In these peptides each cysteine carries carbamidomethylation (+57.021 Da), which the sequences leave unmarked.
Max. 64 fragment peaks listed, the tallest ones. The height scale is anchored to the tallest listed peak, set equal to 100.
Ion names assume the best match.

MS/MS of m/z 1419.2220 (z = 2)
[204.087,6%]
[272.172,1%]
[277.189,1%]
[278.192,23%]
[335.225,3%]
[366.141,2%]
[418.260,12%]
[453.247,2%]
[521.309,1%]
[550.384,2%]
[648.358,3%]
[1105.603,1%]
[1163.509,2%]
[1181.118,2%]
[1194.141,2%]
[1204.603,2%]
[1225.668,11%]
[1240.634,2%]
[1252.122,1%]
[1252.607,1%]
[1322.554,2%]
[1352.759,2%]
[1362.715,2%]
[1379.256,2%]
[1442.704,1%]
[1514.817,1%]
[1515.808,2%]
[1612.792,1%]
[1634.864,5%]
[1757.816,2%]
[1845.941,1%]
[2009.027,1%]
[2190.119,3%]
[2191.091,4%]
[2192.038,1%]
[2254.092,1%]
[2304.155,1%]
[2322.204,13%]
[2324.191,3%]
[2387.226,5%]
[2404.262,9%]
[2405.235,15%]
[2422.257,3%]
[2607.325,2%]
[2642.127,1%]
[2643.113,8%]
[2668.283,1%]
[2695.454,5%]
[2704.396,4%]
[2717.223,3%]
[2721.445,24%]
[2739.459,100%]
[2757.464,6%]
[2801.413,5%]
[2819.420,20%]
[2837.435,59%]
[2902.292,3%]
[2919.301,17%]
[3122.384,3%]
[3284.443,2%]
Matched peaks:
ion	m/z
y3	335.225
y5	648.358
y14	1612.792
y20	2254.092
b12	1225.668
b16	1634.864
b18	1845.941
b21	2190.119
b22	2322.204
b23²⁺	1252.122
y4-H3PO4	418.260
y5-H3PO4	550.384
y10-H3PO4	1105.603
y14-H3PO4	1514.817
b5-H2O	453.247
b23-H3PO4	2405.235
prec	2837.435
y14-H3PO4 13C	1515.808
Leading candidate: NALTALFTSSGR[Label:13C(6)]PPSQPNTQDK[Label:2H(4)]T[Phospho]PSK[Label:2H(4)], probable
Mods: a heavy SILAC label on R12, a SILAC label on K22, phosphorylation on T23 and a SILAC label on K26 | Theoretical neutral mass: 2836.4303 Da | Precursor mass error: -0.3 ppm | Matched intensity: 32% | Bond coverage: 7 of 25 | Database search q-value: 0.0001 | Protein's organism: Homo sapiens | Residues the ladder does not order: N1-L6, F7-R12, P13-Q16, P17-N18, T19-D21, P24-K26

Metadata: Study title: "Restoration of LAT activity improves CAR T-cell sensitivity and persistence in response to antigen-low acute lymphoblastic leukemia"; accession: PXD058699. The sample was prepared from Homo sapiens. enzyme=trypsin. Spectra from Q Exactive HF-X. Charge deconvolution was applied to those fragments whose charge was readable.